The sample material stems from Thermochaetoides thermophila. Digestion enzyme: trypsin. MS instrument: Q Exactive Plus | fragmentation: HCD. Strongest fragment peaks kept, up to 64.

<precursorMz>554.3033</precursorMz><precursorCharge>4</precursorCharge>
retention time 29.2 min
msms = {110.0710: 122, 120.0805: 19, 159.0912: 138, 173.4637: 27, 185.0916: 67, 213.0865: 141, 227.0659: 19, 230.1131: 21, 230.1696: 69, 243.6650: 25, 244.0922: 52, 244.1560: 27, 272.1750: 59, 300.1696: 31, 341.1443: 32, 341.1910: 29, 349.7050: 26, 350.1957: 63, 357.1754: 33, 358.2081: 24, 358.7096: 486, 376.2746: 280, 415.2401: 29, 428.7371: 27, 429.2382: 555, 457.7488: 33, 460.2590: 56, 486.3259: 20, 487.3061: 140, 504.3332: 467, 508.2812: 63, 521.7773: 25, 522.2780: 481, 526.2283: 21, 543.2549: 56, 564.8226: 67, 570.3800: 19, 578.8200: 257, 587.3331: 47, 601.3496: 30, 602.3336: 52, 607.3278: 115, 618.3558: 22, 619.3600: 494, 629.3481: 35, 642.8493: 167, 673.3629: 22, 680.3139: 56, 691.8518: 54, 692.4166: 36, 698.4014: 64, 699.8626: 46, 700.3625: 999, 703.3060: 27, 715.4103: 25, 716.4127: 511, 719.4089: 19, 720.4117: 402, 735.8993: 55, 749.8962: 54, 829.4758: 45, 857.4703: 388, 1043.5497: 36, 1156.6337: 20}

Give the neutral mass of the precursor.
Computed: 2213.184 Da. Method: (m/z − 1.00728) × 4.

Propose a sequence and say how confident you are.
(tmt)-TEFIHWIQDVPDQK(tmt) (prob. 0.99)

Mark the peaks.
imm. H (110.0710), imm. F (120.0805), imm. W (159.0912), int. PD-CO (185.0916), int. PD (213.0865), whole tag (230.1696), int. QD (244.0922), y2-NH3++ (244.1560), int. WI-CO (272.1750), int. WI (300.1696), int. PDQ (341.1443), y4-H2O++ (349.7050), y4-NH3++ (350.1957), int. IQD (357.1754), y4++ (358.7096), y1+ (376.2746), b5++ (429.2382), b2+ (460.2590), y2-H2O+ (486.3259), y2-NH3+ (487.3061), y2+ (504.3332), b6++ (522.2780), int. WIQD (543.2549), b7++ (578.8200), y3-H2O+ (601.3496), y3-NH3+ (602.3336), b3+ (607.3278), y3+ (619.3600), b8++ (642.8493), b9-NH3++ (691.8518), a4+ (692.4166), y4-H2O+ (698.4014), b9++ (700.3625), y4+ (716.4127), b4+ (720.4117), b10++ (749.8962), a5+ (829.4758), b5+ (857.4703), b6+ (1043.5497), b7+ (1156.6337)

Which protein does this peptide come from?
Putative thiamin pyrophosphate binding protein (CTHT_0021400, G0S3I7, Chaetomium thermophilum), residues 230 to 243.

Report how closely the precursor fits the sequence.
Compared with the calculated m/z (554.3044), the error amounts to -2.1 ppm.

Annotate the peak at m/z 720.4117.
The signal at m/z 720.4117 is annotated b4+: the first 4 residues (TEFI), charge 1+.